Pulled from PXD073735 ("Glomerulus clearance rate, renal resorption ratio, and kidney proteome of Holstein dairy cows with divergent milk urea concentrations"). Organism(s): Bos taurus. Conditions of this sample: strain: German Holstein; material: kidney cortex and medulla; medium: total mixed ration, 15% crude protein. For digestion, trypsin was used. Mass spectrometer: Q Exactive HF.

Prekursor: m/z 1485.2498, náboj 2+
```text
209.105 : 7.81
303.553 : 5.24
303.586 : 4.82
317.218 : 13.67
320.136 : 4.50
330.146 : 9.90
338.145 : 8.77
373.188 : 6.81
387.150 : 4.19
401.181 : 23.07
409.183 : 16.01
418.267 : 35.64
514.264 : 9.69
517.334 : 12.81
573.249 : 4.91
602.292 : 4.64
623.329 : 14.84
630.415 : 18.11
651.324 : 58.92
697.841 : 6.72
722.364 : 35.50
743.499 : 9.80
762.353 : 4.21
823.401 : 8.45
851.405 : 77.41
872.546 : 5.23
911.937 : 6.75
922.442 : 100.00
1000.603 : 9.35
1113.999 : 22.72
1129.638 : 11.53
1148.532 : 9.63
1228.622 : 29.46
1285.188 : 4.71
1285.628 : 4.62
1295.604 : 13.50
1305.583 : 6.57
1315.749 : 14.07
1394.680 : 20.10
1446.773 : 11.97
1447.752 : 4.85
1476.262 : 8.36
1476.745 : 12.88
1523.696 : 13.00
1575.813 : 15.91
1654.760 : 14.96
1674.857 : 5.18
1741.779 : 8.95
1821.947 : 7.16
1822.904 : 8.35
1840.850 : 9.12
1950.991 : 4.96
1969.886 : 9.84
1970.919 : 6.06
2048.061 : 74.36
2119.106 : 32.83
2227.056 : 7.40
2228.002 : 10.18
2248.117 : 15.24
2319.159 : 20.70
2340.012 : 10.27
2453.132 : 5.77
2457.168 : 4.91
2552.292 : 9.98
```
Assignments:
| m/z | ion |
|---|---|
| 317.218 | y3 +GIK |
| 418.267 | y4 +T |
| 517.334 | y5 +V |
| 630.415 | y6 +L |
| 743.499 | y7 +I |
| 872.546 | y8 +E |
| 1000.603 | y9 +Q |
| 1129.638 | y10 +E |
| 1315.749 | y12 +SV |
| 1446.773 | y13 +M |
| 1575.813 | y14 +E |
| 1821.947 | y16 +FV |
| 1950.991 | y17 +E |
| 2048.061 | y18 +P |
| 2119.106 | y19 +A |
| 2248.117 | y20 +E |
| 2319.159 | y21 +A |
| 1228.622 | y22 2+ +H |
| 1285.188 | y23 2+ +I |
| 330.146 | b3 +[Gln->pyro-Glu]-QFA |
| 401.181 | b4 +A |
| 514.264 | b5 +I |
| 651.324 | b6 +H |
| 722.364 | b7 +A |
| 851.405 | b8 +E |
| 922.442 | b9 +A |
| 1148.532 | b11 +PE |
| 1295.604 | b12 +F |
| 1394.680 | b13 +V |
| 697.841 | b13 2+ |
| 1523.696 | b14 +E |
| 762.353 | b14 2+ |
| 1654.760 | b15 +M |
| 1741.779 | b16 +S |
| 1840.850 | b17 +V |
| 1969.886 | b18 +E |
| 1113.999 | b20 2+ +QE |
| 2453.132 | b22 +IL |
| 2552.292 | y23-NH3 |
| 911.937 | b17-H2O 2+ |
| 373.188 | a4 |
| 623.329 | a6 |
| 1476.262 | prec-H2O 2+ |
| 1476.745 | prec-NH3 2+ |
| 209.105 | internal-HA |
| 320.136 | internal-HAE-H2O |
| 338.145 | internal-HAE |
| 387.150 | internal-EQE |
| 409.183 | internal-HAEA |
Best candidate: [Gln->pyro-Glu]-QFAAIHAEAPEFVEMSVEQEILVTGIK
P(correct): 99%
Theoretical neutral mass: 2968.4892 Da | Precursor error: -1.4 ppm | Matched intensity: 90% | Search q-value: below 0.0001 | Organism: Bos taurus | Measured neutral mass: 2968.485 Da | Order not fixed by the main ion series: Q1-A3, G25-K27